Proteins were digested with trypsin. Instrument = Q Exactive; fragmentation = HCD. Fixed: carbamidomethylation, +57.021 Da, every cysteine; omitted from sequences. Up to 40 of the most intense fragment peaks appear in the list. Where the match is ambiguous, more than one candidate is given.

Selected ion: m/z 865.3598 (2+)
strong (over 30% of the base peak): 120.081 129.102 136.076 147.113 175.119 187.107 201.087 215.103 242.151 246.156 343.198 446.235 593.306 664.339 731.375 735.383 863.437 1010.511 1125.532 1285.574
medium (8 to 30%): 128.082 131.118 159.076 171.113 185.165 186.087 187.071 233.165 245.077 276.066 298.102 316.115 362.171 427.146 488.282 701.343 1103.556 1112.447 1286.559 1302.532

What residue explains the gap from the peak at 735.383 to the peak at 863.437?
The difference is 128.054, which corresponds to glutamine (Q), residue mass 128.059.

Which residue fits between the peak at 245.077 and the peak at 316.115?
The observed gap, 71.038, agrees with the residue mass of alanine (A), 71.037.

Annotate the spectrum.
120.081 -> Imm-F | 175.119 -> y1 | 735.383 -> y7 | 1010.511 -> y9 | 1125.532 -> y10 | 246.156 -> y2 | 863.437 -> y8 | 1285.574 -> y11 | 664.339 -> y6 | 593.306 -> y5 | 446.235 -> y4 | 201.087 -> internal AE | 245.077 -> b2 | 187.071 -> internal DA | 316.115 -> b3 | 159.076 -> internal DA-CO | 298.102 -> b3-H2O | 276.066 -> internal CD | 427.146 -> b4-H2O

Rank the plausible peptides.
EDAECDFQAAFAEAR
Chance of being right: 99%

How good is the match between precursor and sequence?
That is an error of 0.0 ppm, since the calculated m/z is 865.3598.

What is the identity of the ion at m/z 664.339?
Ion: y6. m/z: 664.339. Corresponds to the last 6 residues (AFAEAR), charge 1+.